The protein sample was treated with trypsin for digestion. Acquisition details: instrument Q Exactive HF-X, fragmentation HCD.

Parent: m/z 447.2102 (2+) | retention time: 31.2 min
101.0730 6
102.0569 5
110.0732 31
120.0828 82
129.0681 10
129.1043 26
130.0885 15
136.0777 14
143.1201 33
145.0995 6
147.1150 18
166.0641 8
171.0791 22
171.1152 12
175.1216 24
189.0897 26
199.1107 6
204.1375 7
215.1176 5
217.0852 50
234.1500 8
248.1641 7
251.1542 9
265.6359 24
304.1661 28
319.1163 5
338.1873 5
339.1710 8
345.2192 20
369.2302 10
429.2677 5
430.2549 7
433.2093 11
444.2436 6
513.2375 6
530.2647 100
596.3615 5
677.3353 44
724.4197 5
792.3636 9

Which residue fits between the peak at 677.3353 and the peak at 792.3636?
The spacing of 115.0283 matches aspartate (D), whose residue mass is 115.0269.

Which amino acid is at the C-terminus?
Arginine, written R.

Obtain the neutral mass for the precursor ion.
The neutral mass is 892.406 Da, from (m/z − 1.00728) × 2.

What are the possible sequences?
1. TDFPEER [99%]

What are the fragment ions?
mz,ion
175.1216,y1+
304.1661,y2+
433.2093,y3+
530.2647,y4+
265.6359,y4++
677.3353,y5+
339.1710,y5++
792.3636,y6+
217.0852,b2+
513.2375,y4-NH3+
189.0897,a2+
102.0569,E immonium
120.0828,F immonium

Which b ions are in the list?
b2.

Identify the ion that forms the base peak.
m/z 530.2647 is labelled y4+, which refers to the last 4 residues (PEER), charge 1+.

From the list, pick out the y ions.
y1, y2, y3, y4, y5 and y6.

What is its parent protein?
Ribosome maturation factor RimM (rimM, A0AAW8R979, Carnobacterium divergens), residues 26 to 32.